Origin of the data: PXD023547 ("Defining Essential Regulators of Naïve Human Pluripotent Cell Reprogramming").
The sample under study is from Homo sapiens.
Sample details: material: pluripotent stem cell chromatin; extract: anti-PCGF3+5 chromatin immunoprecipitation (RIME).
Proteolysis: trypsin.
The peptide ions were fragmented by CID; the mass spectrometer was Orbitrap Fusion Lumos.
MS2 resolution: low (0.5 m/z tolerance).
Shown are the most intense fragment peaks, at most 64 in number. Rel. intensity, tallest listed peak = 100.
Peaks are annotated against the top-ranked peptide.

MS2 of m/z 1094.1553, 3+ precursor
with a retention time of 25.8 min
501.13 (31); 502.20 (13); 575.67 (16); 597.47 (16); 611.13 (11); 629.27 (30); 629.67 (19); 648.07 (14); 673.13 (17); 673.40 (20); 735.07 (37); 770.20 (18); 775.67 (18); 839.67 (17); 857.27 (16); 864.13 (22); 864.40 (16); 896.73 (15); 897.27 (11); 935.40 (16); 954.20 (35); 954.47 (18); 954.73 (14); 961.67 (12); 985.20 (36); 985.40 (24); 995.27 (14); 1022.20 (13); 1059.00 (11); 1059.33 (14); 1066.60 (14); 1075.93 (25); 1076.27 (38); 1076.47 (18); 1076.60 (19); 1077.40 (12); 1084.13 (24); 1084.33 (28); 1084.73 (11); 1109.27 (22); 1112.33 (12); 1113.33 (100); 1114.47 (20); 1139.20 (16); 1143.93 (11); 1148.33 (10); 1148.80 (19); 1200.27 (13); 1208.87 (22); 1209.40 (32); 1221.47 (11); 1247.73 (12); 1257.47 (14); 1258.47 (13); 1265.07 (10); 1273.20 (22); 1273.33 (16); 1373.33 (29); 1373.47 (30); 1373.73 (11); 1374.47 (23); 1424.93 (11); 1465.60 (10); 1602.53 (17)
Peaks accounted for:
| m/z | ion |
|---|---|
| 648.07 | y7 |
| 735.07 | y8 |
| 864.13 | y9 |
| 995.27 | y10 |
| 1109.27 | y11 |
| 897.27 | y17^2+ |
| 954.20 | y18^2+ |
| 1084.33 | y20^2+ |
| 1148.80 | y21^2+ |
| 1424.93 | y26^2+ |
| 770.20 | b4 |
| 857.27 | b5 |
| 985.20 | b6 |
| 1113.33 | b7 |
| 1373.47 | b9 |
| 1022.20 | b15^2+ |
| 1209.40 | b18^2+ |
| 1273.33 | b19^2+ |
| 1114.47 | b7 13C |
Top candidate: (tmtpro)-QSSYSQQPYNNQGQQQ(deam)NMESSGSQGGR, less likely; alternatively (tmtpro)-QSSYSQQPYNNQGQQQN(deam)MESSGSQGGR, less likely; alternatively (tmtpro)-QSSYSQQPYNN(deam)QGQQQNMESSGSQGGR, less likely; alternatively (tmtpro)-QSSYSQQPYN(deam)NQGQQQNMESSGSQGGR, less likely
The site of the modification is ambiguous.
Neutral mass: 3279.444 Da